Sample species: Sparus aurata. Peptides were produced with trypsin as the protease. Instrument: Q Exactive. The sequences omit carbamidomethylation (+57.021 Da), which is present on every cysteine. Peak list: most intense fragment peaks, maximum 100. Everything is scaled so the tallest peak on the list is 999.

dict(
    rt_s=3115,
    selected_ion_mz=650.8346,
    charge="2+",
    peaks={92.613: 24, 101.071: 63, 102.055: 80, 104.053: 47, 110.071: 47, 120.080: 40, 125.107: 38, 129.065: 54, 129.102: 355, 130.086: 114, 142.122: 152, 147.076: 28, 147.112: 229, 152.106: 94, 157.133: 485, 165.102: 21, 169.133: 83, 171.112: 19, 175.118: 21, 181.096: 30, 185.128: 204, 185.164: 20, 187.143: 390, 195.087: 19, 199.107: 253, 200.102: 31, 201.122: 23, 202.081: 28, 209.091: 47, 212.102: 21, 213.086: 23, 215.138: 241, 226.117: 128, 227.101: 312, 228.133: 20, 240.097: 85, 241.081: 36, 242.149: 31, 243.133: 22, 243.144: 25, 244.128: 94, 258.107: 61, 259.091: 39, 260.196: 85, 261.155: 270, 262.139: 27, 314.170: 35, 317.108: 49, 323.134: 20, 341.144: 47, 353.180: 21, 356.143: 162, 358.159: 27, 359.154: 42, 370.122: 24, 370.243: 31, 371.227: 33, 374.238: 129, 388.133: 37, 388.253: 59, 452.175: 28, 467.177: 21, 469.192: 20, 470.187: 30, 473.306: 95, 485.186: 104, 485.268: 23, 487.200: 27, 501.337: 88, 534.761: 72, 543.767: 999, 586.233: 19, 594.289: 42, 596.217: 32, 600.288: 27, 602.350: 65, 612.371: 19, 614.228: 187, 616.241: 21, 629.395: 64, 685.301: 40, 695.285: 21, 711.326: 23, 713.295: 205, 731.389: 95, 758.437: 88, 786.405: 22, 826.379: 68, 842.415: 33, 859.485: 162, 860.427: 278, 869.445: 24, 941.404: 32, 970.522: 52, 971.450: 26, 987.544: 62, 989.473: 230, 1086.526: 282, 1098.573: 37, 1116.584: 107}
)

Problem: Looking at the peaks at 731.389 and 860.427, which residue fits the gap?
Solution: The gap comes to 129.038. The residue that fits is glutamate (E), residue mass 129.043.

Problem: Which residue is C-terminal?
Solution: Lysine (K)

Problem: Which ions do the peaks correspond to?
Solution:
y1: 147.112
y2: 261.155
y3: 374.238
y4: 473.306
y5: 602.350
y6: 731.389
y7: 860.427
y8: 989.473
y9: 1086.526
y9^2: 543.767
y10^2: 594.289
b2: 215.138
y1-H2O: 129.102
y1-NH3: 130.086
y2-H2O: 243.144
y2-NH3: 244.128
y7-H2O: 842.415
y9-H2O^2: 534.761
a2: 187.143
int(TP-CO): 171.112
int(TP-H2O): 181.096
int(TP): 199.107
int(PE-H2O): 209.091
int(PE): 227.101
int(LN): 228.133
int(EE-H2O): 241.081
int(EE): 259.091
int(PEE): 356.143
int(EEV): 358.159
int(EEE-H2O): 370.122
int(EEE): 388.133
int(PEEE): 485.186
int(EEEV): 487.200
int(PEEEE): 614.228
int(PEEEEV): 713.295
imm(E): 102.055

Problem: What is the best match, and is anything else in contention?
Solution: LTPEEEEVLNK
Conf.: firm, 99%
Likely interfering peptide: AIEQTEQLQLK [z=2] - b2 185.128, y2 260.196, b3 314.170, y3 388.253, y4 501.337, y5 629.395, y6 758.437, y7 859.485, y8 987.544, y9 1116.584